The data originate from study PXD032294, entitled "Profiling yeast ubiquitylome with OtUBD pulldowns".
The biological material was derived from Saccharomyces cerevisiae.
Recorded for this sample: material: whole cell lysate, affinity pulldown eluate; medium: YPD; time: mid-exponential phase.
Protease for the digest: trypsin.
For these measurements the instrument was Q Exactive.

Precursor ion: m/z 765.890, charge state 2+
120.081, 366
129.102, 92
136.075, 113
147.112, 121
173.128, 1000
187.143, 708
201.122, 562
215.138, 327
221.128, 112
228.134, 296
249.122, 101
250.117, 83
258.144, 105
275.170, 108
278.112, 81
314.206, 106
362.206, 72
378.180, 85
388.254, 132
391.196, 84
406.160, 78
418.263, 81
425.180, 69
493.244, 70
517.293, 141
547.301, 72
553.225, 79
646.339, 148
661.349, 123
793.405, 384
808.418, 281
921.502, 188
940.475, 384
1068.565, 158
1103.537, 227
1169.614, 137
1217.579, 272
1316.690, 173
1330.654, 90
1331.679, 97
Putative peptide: SIINYFFEELQK (prob. 90%)
Formula: C73H107N15O21; Cleavages seen: 10 of 11; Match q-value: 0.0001; Protein match: Nuclear cap-binding protein complex subunit 1 (STO1, P34160); Location: 113-124
Explained peaks: 120.081 -> imm F; 129.102 -> y1-H2O; 136.075 -> imm Y; 147.112 -> y1; 173.128 -> a2; 201.122 -> b2; 228.134 -> IN internal; 250.117 -> NY-CO internal; 258.144 -> y2-NH3; 275.170 -> y2; 278.112 -> NY internal; 314.206 -> b3; 388.254 -> y3; 391.196 -> INY internal; 406.160 -> FEE internal; 425.180 -> NYF internal; 517.293 -> y4; 553.225 -> FFEE internal; 646.339 -> y5; 793.405 -> y6; 940.475 -> y7; 1103.537 -> y8; 1217.579 -> y9; 1330.654 -> y10